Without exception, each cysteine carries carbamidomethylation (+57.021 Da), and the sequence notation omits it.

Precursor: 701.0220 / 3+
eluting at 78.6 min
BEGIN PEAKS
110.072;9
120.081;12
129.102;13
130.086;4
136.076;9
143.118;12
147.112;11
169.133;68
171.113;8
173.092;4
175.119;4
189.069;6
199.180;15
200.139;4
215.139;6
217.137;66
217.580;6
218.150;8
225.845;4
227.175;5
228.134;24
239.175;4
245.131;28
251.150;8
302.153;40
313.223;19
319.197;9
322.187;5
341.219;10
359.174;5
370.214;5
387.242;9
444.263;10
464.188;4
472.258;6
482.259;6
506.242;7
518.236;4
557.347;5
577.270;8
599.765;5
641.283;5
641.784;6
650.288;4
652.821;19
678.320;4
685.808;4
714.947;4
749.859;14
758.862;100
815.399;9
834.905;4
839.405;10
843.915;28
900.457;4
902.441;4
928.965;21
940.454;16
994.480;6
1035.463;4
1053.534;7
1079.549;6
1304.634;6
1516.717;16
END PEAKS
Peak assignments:
110.072  Imm-H
129.102  y1-H2O
130.086  y1-NH3
136.076  Imm-Y
143.118  GL-CO internal
147.112  y1
171.113  GL internal
173.092  TA internal
189.069  MG internal
200.139  y2-H2O
215.139  LT internal
217.137  a2
218.150  y2
228.134  GLG internal
245.131  b2
251.150  HL internal
302.153  b3
319.197  y3
341.219  GLGL internal
359.174  MGLG internal
444.263  a5
464.188  PDGGH internal
472.258  b5
482.259  y4
577.270  PDGGHL internal
652.821  y12^2+
749.859  y14-H2O^2+
758.862  y14^2+
815.399  y15^2+
834.905  y16-H2O^2+
839.405  y7
843.915  y16^2+
900.457  y17^2+
928.965  y18^2+
940.454  y8
994.480  y19^2+
1053.534  y9
1304.634  y12
1516.717  y14
Matches:
- LMGLGLPDGGHLTHGYYTAK: 99%
Molecular formula: C95H145N25O27S; Monoisotopic mass: 2100.0462 Da; Share of listed intensity explained: 73%; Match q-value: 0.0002; Precursor neutral mass: 2100.044 Da; Stretches of unproven order: P7-D8, G9-H11, H14-Y16

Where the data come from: Species sampled: Phaffia rhodozyma. Proteins were proteolysed with trypsin. The fragmentation method was HCD, and the measurements were made on Q Exactive HF-X.